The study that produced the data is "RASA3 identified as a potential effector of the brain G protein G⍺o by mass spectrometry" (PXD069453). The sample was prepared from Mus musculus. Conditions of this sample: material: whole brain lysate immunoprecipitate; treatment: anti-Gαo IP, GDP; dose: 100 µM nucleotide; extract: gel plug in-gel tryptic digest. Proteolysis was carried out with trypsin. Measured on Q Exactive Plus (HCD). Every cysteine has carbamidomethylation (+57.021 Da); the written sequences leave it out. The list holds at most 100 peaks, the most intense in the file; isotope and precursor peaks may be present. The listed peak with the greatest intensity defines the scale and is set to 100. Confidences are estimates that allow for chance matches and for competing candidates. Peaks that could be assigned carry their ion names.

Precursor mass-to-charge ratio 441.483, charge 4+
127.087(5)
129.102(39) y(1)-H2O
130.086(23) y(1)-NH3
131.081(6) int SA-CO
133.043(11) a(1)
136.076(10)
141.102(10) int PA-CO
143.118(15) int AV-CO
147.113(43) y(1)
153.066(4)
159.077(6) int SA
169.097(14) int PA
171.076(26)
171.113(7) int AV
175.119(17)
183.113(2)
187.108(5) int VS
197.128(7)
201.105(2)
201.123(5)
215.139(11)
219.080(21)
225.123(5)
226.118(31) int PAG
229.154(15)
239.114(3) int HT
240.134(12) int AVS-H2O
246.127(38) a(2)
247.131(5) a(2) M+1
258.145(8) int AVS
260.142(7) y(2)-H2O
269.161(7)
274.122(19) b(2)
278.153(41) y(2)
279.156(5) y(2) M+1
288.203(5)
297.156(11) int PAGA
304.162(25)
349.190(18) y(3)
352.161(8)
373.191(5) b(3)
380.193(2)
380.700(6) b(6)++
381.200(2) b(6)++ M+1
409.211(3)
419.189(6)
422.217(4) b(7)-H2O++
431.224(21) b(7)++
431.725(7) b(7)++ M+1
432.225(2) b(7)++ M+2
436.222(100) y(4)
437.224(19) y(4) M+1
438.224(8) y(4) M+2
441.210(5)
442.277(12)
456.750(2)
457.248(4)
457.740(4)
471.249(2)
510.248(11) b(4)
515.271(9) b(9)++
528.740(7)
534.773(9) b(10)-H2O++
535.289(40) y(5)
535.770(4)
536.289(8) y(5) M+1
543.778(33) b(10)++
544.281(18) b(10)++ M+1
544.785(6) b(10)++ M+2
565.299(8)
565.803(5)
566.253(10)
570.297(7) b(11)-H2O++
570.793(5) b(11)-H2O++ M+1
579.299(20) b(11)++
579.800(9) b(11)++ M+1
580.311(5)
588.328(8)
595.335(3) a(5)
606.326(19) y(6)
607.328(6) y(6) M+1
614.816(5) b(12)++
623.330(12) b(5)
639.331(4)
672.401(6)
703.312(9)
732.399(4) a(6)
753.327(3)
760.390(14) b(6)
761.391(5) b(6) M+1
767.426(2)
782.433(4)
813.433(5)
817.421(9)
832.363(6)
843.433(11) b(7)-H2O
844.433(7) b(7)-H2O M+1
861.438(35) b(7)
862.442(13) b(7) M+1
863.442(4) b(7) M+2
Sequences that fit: {"CIVHIHTPAGAAVSAMK": "almost certain"}
Elemental formula: C76H127N23O21S2
Monoisotopic mass: 1761.9018 Da
Intensity explained: 74%
Bond coverage: 14 of 16
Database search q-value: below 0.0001
Protein: Alpha-adducin (Add1, Q9QYC0)
Protein positions: 236-252
Taxon: Mus musculus
Observed mass: 1761.903 Da
Order taken from the database: C1-I2, P8-A9